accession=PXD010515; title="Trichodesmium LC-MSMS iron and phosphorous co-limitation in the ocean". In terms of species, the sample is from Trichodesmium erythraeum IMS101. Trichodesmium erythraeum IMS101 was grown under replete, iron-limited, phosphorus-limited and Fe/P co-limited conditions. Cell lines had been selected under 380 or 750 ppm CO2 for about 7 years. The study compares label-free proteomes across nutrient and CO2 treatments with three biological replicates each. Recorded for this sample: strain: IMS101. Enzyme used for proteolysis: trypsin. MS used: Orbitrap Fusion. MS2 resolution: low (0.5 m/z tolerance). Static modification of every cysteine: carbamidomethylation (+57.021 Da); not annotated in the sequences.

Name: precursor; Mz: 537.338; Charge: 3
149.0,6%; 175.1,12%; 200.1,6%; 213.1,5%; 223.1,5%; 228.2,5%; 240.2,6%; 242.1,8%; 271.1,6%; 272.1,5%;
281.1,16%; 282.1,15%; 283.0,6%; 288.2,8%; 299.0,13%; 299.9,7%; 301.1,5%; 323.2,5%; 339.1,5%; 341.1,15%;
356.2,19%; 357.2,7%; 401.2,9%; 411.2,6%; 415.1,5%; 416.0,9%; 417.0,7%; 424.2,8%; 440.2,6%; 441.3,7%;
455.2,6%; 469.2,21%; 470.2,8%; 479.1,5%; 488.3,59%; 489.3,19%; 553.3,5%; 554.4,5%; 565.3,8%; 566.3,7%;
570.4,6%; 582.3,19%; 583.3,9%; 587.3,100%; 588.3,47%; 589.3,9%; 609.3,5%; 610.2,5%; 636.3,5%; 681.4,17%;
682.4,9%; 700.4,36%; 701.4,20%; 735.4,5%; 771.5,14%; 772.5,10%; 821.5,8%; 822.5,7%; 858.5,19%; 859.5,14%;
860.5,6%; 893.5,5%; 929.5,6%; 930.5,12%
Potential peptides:
#1 LQNILVASAIVSILR (high, 99%)
Matched intensity: 65%; Bond coverage: 13 of 14; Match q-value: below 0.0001; From protein: DUF3086 domain-containing protein (Tery_3051, Q10ZX5); Stretches of unproven order: L1-Q2
Peak identities: [(175.1, "y1 +R"), (288.2, "y2 +L"), (401.2, "y3 +I"), (488.3, "y4 +S"), (587.3, "y5 +V"), (700.4, "y6 +I"), (771.5, "y7 +A"), (858.5, "y8 +S"), (929.5, "y9 +A"), (242.1, "b2 +LQ"), (356.2, "b3 +N"), (469.2, "b4 +I"), (582.3, "b5 +L"), (681.4, "b6 +V"), (341.1, "b6^2+"), (271.1, "y2-NH3"), (339.1, "b3-NH3"), (565.3, "b5-NH3"), (735.4, "b7-NH3"), (821.5, "b8-H2O"), (893.5, "b9-NH3"), (441.3, "a4"), (357.2, "b3 isotope"), (489.3, "y4 isotope"), (583.3, "b5 isotope"), (588.3, "y5 isotope"), (701.4, "y6 isotope")]